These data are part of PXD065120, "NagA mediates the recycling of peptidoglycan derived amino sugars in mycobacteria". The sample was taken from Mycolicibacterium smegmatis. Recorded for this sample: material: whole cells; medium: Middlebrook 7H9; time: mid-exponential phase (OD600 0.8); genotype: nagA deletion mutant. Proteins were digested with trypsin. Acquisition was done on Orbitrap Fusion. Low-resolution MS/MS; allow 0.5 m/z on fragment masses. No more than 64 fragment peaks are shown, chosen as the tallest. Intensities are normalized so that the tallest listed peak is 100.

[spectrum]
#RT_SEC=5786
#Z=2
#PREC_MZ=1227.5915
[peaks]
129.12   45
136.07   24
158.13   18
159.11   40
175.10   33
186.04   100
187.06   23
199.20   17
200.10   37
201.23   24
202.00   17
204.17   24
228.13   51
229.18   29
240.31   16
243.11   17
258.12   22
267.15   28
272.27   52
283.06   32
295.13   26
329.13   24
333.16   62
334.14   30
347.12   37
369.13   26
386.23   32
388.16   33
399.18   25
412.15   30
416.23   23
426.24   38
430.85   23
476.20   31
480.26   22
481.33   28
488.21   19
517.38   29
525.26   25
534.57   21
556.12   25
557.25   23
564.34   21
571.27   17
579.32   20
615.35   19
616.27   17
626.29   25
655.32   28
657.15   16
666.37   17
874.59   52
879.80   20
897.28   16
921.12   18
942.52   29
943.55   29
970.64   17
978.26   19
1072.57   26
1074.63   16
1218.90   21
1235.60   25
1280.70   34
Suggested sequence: GQFFVEPGQETYEGMVVGINPR, 0.90
PTMs: none
Elemental formula: C110H164N28O34S
Calculated monoisotopic mass: 2453.1685 Da
Precursor mass error: -0.0 ppm
Share of listed intensity explained: 25%
Backbone bonds with an ion: 9 of 21
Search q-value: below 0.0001
Protein match: Large ribosomal subunit assembly factor BipA (typA, I7G6X1)
Protein's organism: Mycolicibacterium smegmatis
Measured neutral mass: 2453.168 Da
Stretches of unproven order: G1-Q2, E6-E13, G14-V16, V17-I19
Matched peaks:
175.10	y1
272.27	y2
386.23	y3
655.32	y6
942.52	y9
186.04	b2
333.16	b3
480.26	b4
579.32	b5
481.33	y4-H2O
158.13	a2 or y1-NH3
136.07	immonium Y